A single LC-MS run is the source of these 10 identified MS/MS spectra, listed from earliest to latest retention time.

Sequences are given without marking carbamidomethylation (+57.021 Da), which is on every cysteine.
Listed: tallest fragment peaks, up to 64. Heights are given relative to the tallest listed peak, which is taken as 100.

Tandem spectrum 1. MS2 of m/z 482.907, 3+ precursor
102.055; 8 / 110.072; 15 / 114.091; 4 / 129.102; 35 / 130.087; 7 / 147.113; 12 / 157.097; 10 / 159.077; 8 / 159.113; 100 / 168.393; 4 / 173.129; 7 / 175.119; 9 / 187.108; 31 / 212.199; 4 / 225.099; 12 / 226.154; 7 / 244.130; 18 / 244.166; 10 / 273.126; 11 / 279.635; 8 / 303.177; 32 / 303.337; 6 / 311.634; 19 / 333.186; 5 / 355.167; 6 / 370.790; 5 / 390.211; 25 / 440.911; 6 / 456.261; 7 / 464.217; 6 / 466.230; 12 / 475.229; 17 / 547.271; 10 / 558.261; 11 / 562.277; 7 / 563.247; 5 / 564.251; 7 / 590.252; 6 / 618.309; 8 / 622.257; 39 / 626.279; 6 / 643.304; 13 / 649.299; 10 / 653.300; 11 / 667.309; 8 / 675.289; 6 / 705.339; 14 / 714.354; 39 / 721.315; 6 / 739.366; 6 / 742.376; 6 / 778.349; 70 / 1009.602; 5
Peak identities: 147.113 = y(1), 244.166 = y(2), 547.271 = y(5), 618.309 = y(6), 705.339 = y(7), 226.154 = b(2), 157.097 = b(3)++, 643.304 = b(7), 742.376 = b(8), 129.102 = y(1)-H2O, 130.087 = y(1)-NH3, 626.279 = b(7)-NH3
Candidate: KPSDGTGVSASDTPK (confidence 90%)
Formula: C59H99N17O25
Calculated monoisotopic mass: 1445.6998 Da
Explained intensity: 18%
Bond coverage: 8 of 14
Probable co-eluting peptide: SVGVM(+15.99)GDQR/2 at m/z 482.73, with 175.119 = y(1), 187.108 = b(2), 244.130 = b(3), 303.177 = y(2), 475.229 = y(4), 622.257 = y(5), 778.349 = y(7)

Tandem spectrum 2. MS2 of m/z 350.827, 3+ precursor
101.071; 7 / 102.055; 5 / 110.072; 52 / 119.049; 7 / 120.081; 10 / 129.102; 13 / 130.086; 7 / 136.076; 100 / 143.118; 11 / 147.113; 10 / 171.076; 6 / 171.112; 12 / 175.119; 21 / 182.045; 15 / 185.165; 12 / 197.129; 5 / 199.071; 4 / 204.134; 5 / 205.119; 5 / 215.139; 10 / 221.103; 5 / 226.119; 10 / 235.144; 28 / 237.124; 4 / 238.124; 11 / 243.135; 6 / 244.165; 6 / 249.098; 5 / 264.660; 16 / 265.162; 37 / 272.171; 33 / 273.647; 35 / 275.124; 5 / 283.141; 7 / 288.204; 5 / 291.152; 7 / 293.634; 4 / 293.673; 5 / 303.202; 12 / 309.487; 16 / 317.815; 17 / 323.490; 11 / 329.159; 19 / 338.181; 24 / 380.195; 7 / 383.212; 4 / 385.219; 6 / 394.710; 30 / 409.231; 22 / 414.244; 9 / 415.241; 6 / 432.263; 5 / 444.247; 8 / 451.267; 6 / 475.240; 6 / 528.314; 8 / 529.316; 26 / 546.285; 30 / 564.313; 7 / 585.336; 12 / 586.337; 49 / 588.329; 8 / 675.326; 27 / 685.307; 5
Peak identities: 175.119 = y(1), 338.181 = y(2), 475.240 = y(3), 238.124 = y(3)++, 546.285 = y(4), 273.647 = y(4)++, 675.326 = y(5), 394.710 = y(6)++, 329.159 = y(5)-H2O++, 199.071 = b(2)-CH4SO, 102.055 = immonium E, 110.072 = immonium H, 136.076 = immonium Y
Candidate: DM(+15.99)IEAHYR (confidence 99%)
Formula: C44H67N13O15S
Calculated monoisotopic mass: 1049.4600 Da
Explained intensity: 39%
Bond coverage: 6 of 7

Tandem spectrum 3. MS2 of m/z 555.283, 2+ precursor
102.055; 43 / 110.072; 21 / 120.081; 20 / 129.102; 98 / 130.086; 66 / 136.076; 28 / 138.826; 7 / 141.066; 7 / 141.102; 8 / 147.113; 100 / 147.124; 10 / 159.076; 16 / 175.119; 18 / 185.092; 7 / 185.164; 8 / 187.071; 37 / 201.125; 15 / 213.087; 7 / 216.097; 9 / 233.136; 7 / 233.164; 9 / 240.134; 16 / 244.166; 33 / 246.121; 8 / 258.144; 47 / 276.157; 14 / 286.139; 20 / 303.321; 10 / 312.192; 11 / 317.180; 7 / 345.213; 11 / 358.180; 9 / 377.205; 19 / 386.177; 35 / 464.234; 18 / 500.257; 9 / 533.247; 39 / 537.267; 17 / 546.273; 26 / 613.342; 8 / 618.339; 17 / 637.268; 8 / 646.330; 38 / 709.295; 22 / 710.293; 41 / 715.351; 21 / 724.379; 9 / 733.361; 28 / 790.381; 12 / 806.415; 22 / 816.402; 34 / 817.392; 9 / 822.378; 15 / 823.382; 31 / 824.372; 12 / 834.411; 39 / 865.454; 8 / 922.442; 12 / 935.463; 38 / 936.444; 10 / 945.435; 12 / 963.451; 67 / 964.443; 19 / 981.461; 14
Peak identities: 147.113 = y(1), 276.157 = y(2), 377.205 = y(3), 464.234 = y(4), 386.177 = b(3), 533.247 = b(4), 646.330 = b(5), 733.361 = b(6), 834.411 = b(7), 963.451 = b(8), 129.102 = y(1)-H2O, 130.086 = y(1)-NH3, 258.144 = y(2)-H2O, 715.351 = b(6)-H2O, 816.402 = b(7)-H2O, 945.435 = b(8)-H2O, 358.180 = a(3), 618.339 = a(5), 806.415 = a(7), 935.463 = a(8), 546.273 = prec-H2O++, 201.125 = int. LS, 102.055 = immonium E, 120.081 = immonium F
Candidate: RNDFLSTEK (confidence 99%)
Formula: C47H76N14O17
Calculated monoisotopic mass: 1108.5513 Da
Explained intensity: 60%
Bond coverage: 6 of 8

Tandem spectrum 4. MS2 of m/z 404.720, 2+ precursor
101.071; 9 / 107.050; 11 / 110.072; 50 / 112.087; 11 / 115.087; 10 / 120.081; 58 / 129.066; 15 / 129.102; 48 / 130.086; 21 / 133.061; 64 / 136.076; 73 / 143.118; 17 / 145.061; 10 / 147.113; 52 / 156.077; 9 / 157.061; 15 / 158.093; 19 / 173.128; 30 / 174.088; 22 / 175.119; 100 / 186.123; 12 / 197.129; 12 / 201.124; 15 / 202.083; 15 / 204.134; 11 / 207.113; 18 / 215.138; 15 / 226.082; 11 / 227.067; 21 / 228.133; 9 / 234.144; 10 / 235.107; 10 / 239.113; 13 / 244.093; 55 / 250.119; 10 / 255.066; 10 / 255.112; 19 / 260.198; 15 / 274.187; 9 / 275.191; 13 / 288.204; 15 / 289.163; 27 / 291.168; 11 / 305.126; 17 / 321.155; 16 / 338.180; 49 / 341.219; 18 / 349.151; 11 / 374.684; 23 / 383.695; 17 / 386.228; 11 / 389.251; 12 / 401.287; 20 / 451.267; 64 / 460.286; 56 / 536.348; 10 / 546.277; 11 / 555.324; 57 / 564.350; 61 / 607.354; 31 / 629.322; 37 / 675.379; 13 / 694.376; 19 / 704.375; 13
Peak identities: 175.119 = y(1), 288.204 = y(2), 389.251 = y(3), 460.286 = y(4), 607.354 = y(5), 202.083 = b(2), 349.151 = b(3), 158.093 = y(1)-NH3, 174.088 = a(2), 321.155 = a(3), 112.087 = immonium R-NH3, 120.081 = immonium F
Candidate: NSFATLR (confidence 99%)
Formula: C35H57N11O11
Calculated monoisotopic mass: 807.4239 Da
Explained intensity: 23%
Bond coverage: 5 of 6

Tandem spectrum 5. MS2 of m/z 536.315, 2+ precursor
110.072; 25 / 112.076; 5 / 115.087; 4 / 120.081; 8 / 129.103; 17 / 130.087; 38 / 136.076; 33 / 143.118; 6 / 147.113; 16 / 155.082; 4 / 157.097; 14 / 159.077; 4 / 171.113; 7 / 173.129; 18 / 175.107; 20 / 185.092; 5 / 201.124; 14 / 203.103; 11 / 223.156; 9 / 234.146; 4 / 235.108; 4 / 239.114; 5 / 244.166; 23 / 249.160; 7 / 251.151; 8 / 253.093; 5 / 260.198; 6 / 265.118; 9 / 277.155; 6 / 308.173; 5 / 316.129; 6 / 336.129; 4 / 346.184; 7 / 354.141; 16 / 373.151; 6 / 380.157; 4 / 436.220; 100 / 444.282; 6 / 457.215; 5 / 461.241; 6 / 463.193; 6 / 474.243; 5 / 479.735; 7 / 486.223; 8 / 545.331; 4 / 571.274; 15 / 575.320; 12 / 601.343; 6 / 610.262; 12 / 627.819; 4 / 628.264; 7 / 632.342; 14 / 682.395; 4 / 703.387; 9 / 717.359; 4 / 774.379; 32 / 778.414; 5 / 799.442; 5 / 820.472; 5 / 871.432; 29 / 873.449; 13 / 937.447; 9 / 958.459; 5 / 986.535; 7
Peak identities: 147.113 = y(1), 234.146 = y(2), 444.282 = y(4), 545.331 = y(5), 682.395 = y(6), 277.155 = b(2), 129.103 = y(1)-H2O, 130.087 = y(1)-NH3, 820.472 = b(7)-H2O, 249.160 = a(2), 110.072 = immonium H, 136.076 = immonium Y
Candidate: YLLHTPISK (confidence 99%)
Formula: C51H82N12O13
Calculated monoisotopic mass: 1070.6124 Da
Explained intensity: 23%
Bond coverage: 6 of 8

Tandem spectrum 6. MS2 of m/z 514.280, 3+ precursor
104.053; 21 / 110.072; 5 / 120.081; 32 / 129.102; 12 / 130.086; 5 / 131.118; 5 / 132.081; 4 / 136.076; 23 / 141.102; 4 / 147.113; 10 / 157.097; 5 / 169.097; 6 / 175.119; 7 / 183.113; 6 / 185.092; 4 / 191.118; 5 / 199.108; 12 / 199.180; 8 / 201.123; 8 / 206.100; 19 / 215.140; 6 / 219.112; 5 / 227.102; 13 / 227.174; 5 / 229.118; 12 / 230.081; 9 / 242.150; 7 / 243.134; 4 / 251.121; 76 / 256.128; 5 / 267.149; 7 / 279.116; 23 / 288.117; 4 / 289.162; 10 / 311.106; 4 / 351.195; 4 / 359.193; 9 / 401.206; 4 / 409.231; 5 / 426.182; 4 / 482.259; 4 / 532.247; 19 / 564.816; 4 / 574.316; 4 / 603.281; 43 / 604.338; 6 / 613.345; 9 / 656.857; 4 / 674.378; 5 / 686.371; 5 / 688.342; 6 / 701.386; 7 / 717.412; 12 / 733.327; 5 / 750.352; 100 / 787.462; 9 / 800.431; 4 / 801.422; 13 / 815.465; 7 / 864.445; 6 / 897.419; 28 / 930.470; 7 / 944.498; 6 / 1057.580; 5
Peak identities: 147.113 = y(1), 359.193 = y(3), 574.316 = y(5), 815.465 = y(7), 944.498 = y(8), 1057.580 = y(9), 564.816 = y(10)++, 613.345 = y(11)++, 409.231 = y(11)+++, 656.857 = y(12)++, 229.118 = b(2), 129.102 = y(1)-H2O, 130.086 = y(1)-NH3, 604.338 = y(11)-H2O++, 201.123 = a(2)
Candidate: LDSPALELQSKPDK (confidence 90%)
Formula: C67H113N17O24
Calculated monoisotopic mass: 1539.8144 Da
Explained intensity: 14%
Bond coverage: 9 of 13

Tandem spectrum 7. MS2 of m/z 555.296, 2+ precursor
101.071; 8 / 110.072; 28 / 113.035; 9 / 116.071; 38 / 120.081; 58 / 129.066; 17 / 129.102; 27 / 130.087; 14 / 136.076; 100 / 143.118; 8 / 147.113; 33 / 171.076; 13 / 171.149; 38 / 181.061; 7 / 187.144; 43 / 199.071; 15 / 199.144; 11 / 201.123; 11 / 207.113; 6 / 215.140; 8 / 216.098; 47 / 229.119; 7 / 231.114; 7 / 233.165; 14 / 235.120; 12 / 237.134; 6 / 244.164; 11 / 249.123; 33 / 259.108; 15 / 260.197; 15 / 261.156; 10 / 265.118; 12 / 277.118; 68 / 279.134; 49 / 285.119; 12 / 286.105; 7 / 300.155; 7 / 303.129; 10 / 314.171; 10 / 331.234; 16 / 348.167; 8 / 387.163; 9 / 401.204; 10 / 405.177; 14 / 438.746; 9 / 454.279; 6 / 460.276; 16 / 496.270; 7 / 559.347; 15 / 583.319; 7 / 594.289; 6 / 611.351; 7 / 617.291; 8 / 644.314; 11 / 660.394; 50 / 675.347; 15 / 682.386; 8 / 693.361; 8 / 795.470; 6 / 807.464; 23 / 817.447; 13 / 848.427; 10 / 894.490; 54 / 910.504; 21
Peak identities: 147.113 = y(1), 260.197 = y(2), 331.234 = y(3), 460.276 = y(4), 559.347 = y(5), 660.394 = y(6), 807.464 = y(7), 894.490 = y(8), 216.098 = b(2), 303.129 = b(3), 129.102 = y(1)-H2O, 130.087 = y(1)-NH3, 438.746 = y(8)-H2O++, 199.071 = b(2)-NH3, 285.119 = b(3)-H2O, 286.105 = b(3)-NH3, 300.155 = int. VEA, 314.171 = int. EAL, 401.204 = int. TVEA, 120.081 = immonium F
Candidate: TNSFTVEALK (confidence 99%)
Formula: C49H80N12O17
Calculated monoisotopic mass: 1108.5764 Da
Explained intensity: 37%
Bond coverage: 8 of 9

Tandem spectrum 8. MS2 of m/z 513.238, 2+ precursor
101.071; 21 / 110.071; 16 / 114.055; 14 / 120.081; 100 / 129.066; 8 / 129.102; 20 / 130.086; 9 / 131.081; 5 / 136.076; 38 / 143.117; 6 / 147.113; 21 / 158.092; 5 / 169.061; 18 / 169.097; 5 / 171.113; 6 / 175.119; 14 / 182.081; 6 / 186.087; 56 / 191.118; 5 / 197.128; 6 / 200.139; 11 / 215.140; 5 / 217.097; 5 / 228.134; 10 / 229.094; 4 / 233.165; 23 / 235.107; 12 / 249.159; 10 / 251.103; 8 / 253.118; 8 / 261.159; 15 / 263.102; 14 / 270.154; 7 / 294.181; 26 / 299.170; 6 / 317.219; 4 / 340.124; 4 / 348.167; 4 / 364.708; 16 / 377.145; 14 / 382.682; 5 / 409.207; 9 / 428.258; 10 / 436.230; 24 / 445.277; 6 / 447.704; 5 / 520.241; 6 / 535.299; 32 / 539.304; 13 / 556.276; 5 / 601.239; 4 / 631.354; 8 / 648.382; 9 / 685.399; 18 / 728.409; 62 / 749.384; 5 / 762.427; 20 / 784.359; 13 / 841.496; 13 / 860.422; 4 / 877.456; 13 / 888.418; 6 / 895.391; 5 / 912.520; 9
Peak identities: 147.113 = y(1), 294.181 = y(2), 409.207 = y(3), 556.276 = y(4), 784.359 = y(6), 114.055 = b(1), 129.102 = y(1)-H2O, 130.086 = y(1)-NH3, 895.391 = y(7)-NH3, 447.704 = y(7)-H2O++, 377.145 = int. NFD, 101.071 = immonium Q, 120.081 = immonium F
Candidate: (+42.01)-AQNNFDFK (confidence 99%)
Formula: C46H64N12O15
Calculated monoisotopic mass: 1024.4614 Da
Explained intensity: 29%
Bond coverage: 6 of 7
Probable co-eluting peptide: GQLPWQGLK/2 at m/z 513.79, with 186.087 = b(2), 299.170 = b(3), 317.219 = y(3), 445.277 = y(4), 631.354 = y(5), 728.409 = y(6), 841.496 = y(7)

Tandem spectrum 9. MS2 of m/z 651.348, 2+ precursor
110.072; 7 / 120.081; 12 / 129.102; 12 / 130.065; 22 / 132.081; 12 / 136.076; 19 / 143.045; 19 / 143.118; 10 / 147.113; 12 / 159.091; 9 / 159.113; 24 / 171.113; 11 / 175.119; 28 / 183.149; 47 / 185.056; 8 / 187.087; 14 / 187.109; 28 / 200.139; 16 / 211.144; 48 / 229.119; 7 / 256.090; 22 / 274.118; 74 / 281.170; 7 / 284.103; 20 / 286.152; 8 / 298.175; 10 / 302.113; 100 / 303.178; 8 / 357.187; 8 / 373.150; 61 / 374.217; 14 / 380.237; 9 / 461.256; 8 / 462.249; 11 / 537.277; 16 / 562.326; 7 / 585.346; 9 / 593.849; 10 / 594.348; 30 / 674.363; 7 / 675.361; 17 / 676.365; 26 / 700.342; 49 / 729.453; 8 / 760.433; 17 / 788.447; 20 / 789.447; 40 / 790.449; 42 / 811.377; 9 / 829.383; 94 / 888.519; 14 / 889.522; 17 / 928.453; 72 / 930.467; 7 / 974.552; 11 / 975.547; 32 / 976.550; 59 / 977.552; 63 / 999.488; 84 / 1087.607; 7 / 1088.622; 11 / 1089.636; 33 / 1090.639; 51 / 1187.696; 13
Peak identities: 147.113 = y(1), 760.433 = y(6), 1087.607 = y(9), 129.102 = y(1)-H2O, 187.109 = a(2), 159.091 = immonium W
Candidate: DVNNVWIQSVK (confidence 90%)
Formula: C58H92N16O18
Calculated monoisotopic mass: 1300.6776 Da
Explained intensity: 5%
Bond coverage: 3 of 10

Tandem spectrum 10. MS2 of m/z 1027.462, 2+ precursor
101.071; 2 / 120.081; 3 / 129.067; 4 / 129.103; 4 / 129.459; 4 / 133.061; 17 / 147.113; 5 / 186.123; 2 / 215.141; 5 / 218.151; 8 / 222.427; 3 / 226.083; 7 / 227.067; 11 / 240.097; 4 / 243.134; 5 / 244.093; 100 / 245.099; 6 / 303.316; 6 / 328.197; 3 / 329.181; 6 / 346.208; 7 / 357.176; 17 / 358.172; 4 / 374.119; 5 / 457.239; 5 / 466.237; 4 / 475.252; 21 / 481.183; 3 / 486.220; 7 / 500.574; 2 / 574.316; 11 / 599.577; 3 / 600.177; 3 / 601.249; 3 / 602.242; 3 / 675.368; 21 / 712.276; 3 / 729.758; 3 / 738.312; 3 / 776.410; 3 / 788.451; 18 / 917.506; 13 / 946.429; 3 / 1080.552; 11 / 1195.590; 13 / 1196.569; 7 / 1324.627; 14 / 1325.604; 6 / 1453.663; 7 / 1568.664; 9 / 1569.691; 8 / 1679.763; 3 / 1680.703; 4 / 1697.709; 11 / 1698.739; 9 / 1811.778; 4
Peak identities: 147.113 = y(1), 218.151 = y(2), 346.208 = y(3), 475.252 = y(4), 574.316 = y(5), 675.368 = y(6), 788.451 = y(7), 917.506 = y(8), 1080.552 = y(9), 1195.590 = y(10), 1324.627 = y(11), 1453.663 = y(12), 244.093 = b(2), 357.176 = b(3), 486.220 = b(4), 601.249 = b(5), 129.103 = y(1)-H2O, 328.197 = y(3)-H2O, 457.239 = y(4)-H2O, 1680.703 = y(14)-NH3, 226.083 = b(2)-H2O, 227.067 = b(2)-NH3, 712.276 = b(6)-H2O, 329.181 = a(3), 215.141 = int. LT, 243.134 = int. IE, 374.119 = int. EDE, 101.071 = immonium Q
Candidate: DQIEDEEDYELTVEQAK (confidence 99%)
Formula: C86H132N20O38
Calculated monoisotopic mass: 2052.9011 Da
Explained intensity: 70%
Bond coverage: 15 of 16

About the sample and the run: Enzymatic digestion was performed using trypsin. Which fragmentation method? HCD.